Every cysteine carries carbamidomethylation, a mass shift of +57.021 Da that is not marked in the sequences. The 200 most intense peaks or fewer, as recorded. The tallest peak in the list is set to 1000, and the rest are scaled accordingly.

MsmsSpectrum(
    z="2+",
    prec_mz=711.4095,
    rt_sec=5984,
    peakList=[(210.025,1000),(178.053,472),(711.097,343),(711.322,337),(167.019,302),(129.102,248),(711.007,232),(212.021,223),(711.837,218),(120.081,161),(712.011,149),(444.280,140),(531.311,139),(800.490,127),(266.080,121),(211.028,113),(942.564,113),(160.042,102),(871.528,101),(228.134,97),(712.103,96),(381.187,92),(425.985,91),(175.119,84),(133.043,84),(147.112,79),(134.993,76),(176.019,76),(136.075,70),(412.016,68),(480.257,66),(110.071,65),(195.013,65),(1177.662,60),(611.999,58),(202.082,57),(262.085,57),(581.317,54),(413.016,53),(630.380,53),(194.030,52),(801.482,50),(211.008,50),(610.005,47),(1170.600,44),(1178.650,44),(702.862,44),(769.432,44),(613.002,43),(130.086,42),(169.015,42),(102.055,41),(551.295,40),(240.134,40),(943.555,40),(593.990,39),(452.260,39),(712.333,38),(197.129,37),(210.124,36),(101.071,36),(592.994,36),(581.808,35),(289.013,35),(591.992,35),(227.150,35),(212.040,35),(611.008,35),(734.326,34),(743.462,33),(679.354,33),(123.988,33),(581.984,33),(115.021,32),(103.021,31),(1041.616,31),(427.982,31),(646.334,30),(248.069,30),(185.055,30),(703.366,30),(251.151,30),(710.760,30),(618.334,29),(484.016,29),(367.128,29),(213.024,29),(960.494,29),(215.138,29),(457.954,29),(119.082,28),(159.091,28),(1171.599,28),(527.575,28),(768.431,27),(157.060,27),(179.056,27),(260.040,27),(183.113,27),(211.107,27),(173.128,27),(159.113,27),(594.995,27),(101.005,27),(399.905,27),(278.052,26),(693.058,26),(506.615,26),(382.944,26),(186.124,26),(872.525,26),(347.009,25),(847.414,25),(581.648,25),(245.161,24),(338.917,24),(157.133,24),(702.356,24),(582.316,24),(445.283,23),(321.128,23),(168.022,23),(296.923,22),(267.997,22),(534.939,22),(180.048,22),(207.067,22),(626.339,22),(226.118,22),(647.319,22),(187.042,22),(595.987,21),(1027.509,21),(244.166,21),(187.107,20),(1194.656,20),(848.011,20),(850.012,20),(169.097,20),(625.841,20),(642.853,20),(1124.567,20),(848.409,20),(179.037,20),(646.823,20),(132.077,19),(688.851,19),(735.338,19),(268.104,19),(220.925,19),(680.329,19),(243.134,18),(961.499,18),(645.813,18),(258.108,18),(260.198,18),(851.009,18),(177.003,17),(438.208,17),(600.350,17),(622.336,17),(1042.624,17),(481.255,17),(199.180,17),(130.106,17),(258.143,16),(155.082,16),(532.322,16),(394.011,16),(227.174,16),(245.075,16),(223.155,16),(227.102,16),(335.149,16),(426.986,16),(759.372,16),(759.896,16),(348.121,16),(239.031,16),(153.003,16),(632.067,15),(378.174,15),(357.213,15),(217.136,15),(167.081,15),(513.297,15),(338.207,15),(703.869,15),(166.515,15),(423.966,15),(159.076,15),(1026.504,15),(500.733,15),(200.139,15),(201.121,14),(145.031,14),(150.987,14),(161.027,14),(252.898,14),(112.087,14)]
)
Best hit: LNH[Oxidation]VAAGLVSPSLK (prob. 0.90)
PTMs: oxidation on H3
Backbone bonds with an ion: 11 of 13
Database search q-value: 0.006
Measured neutral mass: 1420.804 Da
Stretches of unproven order: L1-N2, P11-S12
Peak identities: 147.112: y1 | 260.198: y2 | 444.280: y4 | 531.311: y5 | 630.380: y6 | 743.462: y7 | 800.490: y8 | 871.528: y9 | 942.564: y10 | 1041.616: y11 | 228.134: b2 | 381.187: b3 | 480.257: b4 | 551.295: b5 | 622.336: b6 | 679.354: b7 | 581.808: b12(2+) | 129.102: y1-18 | 130.086: y1-17 | 513.297: y5-18 | 1177.662: y12-17 | 210.124: b2-18 | 211.107: b2-17 | 481.255: b10-17(2+) | 200.139: a2 | 452.260: a4 | 357.213: int(GLVS) | 438.208: int(NH[Oxidation]VA) | 110.071: imm(H) | 130.106: y1-18 iso1 | 445.283: y4 iso1 | 872.525: y9 iso1 | 1042.624: y11 iso1

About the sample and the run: The study covers Homo sapiens and Mus musculus. Peptides were produced with trypsin as the protease. Recorded on Q Exactive.